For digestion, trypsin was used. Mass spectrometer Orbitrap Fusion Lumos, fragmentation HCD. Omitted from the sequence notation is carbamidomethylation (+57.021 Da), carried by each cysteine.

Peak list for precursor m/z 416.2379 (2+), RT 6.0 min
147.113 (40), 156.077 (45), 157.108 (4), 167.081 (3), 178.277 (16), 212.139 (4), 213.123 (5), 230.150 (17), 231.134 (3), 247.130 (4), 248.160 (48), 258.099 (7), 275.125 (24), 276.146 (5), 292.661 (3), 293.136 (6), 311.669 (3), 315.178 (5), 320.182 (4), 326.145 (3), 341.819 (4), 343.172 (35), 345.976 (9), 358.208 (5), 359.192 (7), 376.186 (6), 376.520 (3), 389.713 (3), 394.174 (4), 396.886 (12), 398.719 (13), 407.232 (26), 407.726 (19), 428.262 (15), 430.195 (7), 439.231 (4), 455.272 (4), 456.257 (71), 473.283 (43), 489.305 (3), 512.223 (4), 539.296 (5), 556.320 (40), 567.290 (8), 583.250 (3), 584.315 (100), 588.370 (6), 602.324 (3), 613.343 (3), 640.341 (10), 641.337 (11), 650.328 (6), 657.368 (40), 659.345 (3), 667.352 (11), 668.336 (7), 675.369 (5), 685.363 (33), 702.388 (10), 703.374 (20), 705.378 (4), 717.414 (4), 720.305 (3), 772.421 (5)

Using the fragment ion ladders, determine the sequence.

The neutral mass calculated from the precursor m/z 416.2379 and charge 2+ is 830.461 Da.

y ions: C-terminus first, starting mass water plus a proton (19.018):
y1 147.113: +128.095 = K
y2 248.160: +101.047 = T
y4 489.305: +241.145 = a gap (could be L/I + Q, in either order)
y(n) 675.369: +186.064 = a gap (could be W, or A + D, or E + G, in either order)
From the final y ion to the whole peptide (MH+): 156.10 = R

b series, N-terminal end first, starting from the mass of a proton (1.007):
b(n) 343.172: +342.165 = a gap (could be R + W, in either order)
b(n) 456.257: +113.085 = L/I
b(n) 584.315: +128.058 = Q
b(n) 685.363: +101.048 = T
MH+ less water exceeds the last b ion by 128.09, corresponding to K

That gives R<gap 186.064>LQTK; these steps do not settle the rest. Mass does not tell L from I, so L stands for either.

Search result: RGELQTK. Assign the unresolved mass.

186.064 Da is GE, whose residues add up to 186.064.
The whole peptide comes to 830.461 Da, against 830.461 measured.

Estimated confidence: secure
Peak identities: 147.113: y1, 230.150: y2-H2O, 231.134: y2-NH3, 248.160: y2, 292.661: b5²⁺, 315.178: a3, 326.145: b3-NH3, 343.172: b3, 358.208: y3-H2O, 359.192: y3-NH3, 407.232: prec-H2O²⁺, 407.726: prec-NH3²⁺, 428.262: a4, 439.231: b4-NH3, 456.257: b4, 489.305: y4, 556.320: a5, 567.290: b5-NH3, 584.315: b5, 657.368: a6, 667.352: b6-H2O, 668.336: b6-NH3, 675.369: y6, 685.363: b6